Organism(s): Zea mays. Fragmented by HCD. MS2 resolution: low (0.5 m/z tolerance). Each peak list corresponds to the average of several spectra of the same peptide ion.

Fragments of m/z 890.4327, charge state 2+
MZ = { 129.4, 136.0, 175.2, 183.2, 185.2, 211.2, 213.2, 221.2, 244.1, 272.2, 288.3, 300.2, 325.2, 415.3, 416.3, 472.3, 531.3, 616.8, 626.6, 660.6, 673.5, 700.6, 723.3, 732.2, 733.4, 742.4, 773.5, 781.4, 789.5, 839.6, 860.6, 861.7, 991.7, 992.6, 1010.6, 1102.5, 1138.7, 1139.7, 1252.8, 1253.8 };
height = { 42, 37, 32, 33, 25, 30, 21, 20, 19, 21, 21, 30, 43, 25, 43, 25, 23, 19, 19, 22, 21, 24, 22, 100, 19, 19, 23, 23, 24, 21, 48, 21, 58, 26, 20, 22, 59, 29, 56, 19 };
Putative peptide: DSDPLNFMSLEDLRK
Estimated confidence: very strong, 99%
Alternative assignments: none in contention
Theoretical neutral mass: 1778.8509 Da
Order taken from the database: D1-D3, E11-D12, L13-K15
Peaks accounted for: 175.2 [a2]; 185.2 [b2-H2O]; 300.2 [b3-H2O]; 415.3 [b4]; 416.3 [y3]; 660.6 [y5]; 732.2 [y12^2+]; 773.5 [y6]; 789.5 [b7]; 860.6 [y7]; 861.7 [y7 isotope]; 991.7 [y8]; 992.6 [y8 isotope]; 1102.5 [b10-H2O]; 1138.7 [y9]; 1139.7 [y9 isotope]; 1252.8 [y10]; 1253.8 [y10 isotope]